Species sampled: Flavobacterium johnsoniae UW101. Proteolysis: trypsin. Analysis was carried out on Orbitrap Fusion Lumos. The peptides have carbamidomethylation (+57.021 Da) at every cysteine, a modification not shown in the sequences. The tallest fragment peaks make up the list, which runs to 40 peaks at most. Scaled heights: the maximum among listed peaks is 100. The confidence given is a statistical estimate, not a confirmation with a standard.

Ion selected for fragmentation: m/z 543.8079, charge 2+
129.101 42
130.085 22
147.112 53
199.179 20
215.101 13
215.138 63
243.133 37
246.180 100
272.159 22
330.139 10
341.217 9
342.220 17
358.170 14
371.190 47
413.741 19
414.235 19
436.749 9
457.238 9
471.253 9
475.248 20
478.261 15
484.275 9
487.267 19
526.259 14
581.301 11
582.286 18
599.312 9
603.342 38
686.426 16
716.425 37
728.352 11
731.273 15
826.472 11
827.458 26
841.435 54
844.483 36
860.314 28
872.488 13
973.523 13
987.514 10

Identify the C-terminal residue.
That is lysine (K).

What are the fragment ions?
y1-H2O 129.10, y1-NH3 130.09, y1 147.11, int DV 215.10, a2 215.14, b2 243.13, y2 246.18, int KND 358.17, b3 371.19, y7-H2O²⁺ 413.74, y7-NH3²⁺ 414.24, y4-H2O 457.24, int IKND 471.25, y4 475.25, y8-H2O²⁺ 478.26, b4 484.28, y8²⁺ 487.27, y5 603.34, y6 716.43, y7-H2O 826.47, y7-NH3 827.46, b7 841.44, y7 844.48, y8 973.52

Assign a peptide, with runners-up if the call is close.
LEQIKNDVK [0.99]

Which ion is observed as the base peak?
Ion y2 is the peak at m/z 246.180: the last 2 residues (VK), charge 1+.

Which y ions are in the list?
y1, y2, y4, y5, y6, y7 and y8.